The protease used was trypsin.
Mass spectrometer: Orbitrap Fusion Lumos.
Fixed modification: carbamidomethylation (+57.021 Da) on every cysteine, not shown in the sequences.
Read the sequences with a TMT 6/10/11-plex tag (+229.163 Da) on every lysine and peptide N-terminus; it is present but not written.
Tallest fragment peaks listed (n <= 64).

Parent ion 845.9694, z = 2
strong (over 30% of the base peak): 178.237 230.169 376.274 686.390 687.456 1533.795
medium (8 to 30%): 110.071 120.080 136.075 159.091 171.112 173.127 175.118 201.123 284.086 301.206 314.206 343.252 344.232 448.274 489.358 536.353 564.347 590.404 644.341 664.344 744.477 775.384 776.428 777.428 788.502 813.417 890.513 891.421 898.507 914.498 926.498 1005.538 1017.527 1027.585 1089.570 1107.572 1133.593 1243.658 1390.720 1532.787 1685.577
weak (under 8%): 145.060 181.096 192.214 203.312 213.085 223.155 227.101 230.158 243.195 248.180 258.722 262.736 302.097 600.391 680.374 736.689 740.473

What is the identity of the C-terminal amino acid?
Arginine (R)

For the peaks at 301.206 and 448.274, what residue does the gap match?
The interval measures 147.068 and matches phenylalanine (F), residue mass 147.068.

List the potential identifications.
1. AFSELLDQVGGLGR: confident

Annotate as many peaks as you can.
175.118 is y1, 686.390 is y7, 914.498 is y9, 1027.585 is y10, 1243.658 is y12, 1390.720 is y13, 301.206 is b1, 448.274 is b2, 664.344 is b4, 777.428 is b5, 890.513 is b6, 1005.538 is b7, 1133.593 is b8, 120.080 is imm F, 230.169 is tag ion

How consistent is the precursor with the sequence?
Computed m/z 845.9699, giving -0.6 ppm error.

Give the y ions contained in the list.
y1, y7, y9, y10, y12 and y13.

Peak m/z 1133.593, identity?
The annotation at m/z 1133.593 is b8, which stands for the first 8 residues (AFSELLDQ), charge 1+.

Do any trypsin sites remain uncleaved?
No missed cleavages.